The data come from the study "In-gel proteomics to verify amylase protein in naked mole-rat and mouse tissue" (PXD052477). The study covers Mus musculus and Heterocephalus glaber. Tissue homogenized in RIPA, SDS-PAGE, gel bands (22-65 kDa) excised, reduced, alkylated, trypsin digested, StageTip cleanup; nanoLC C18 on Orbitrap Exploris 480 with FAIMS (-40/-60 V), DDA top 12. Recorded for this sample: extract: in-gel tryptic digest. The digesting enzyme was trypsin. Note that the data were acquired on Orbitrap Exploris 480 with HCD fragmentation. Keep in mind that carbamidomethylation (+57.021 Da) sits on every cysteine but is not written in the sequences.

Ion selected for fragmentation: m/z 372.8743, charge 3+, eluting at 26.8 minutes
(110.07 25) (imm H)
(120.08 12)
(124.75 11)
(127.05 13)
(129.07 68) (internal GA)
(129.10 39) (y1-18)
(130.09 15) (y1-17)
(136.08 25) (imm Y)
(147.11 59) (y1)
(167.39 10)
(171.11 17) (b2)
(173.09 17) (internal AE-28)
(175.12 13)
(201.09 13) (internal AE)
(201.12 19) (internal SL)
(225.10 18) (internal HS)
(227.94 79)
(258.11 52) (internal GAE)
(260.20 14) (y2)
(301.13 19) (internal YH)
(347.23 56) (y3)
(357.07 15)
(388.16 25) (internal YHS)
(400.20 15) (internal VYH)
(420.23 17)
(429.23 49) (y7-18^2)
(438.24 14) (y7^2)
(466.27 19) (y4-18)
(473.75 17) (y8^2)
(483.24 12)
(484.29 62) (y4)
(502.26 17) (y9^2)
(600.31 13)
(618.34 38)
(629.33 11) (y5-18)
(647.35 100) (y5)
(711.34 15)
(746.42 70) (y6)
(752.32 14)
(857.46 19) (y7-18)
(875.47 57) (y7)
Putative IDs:
1) IGAEVYHSLK: 99%
Mods: none | Backbone bonds with an ion: 9 of 9 | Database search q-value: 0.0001 | Organism: Heterocephalus glaber | Measured neutral mass: 1115.601 Da